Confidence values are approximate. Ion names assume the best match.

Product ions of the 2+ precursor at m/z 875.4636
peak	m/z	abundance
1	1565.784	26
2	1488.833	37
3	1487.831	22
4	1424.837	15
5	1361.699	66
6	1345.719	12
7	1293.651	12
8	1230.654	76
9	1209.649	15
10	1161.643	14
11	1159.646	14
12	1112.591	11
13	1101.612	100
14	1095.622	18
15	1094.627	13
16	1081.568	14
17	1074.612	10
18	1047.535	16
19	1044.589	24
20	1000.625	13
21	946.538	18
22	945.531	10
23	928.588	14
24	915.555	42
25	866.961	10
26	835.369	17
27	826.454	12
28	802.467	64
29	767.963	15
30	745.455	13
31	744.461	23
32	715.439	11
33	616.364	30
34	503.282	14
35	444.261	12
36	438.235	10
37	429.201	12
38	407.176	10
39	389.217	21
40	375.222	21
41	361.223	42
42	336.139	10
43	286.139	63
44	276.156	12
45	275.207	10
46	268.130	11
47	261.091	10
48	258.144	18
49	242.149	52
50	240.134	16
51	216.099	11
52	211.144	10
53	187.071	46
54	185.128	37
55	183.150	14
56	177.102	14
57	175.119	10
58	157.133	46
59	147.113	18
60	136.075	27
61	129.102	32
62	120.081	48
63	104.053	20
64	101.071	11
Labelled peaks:
147.113 y1
276.156 y2
375.222 y3
503.282 y4
616.364 y5
715.439 y6
802.467 y7
915.555 y8
1044.589 y9
1101.612 y10
1230.654 y11
1361.699 y12
1565.784 y14
185.128 b2
242.149 b3
389.217 b4
835.369 b8
129.102 y1-18
258.144 y2-18
157.133 a2
361.223 a4
187.071 EG internal
261.091 ME internal
336.139 GFM internal
101.071 imm Q
104.053 imm M
120.081 imm F
Proposed sequence: ALGFMEGEISVLQVEK
Confidence: 0.90
Modified residues: none; Formula: C78H128N18O25S; Precursor mass error: +6.2 ppm; Intensity explained: 61%; Cleavages seen: 14 of 15; Residues the ladder does not order: A1-L2

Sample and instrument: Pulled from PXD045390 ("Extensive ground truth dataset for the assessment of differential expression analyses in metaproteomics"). The protein sample was treated with trypsin for digestion. Instrument: Orbitrap Exploris 480, HCD.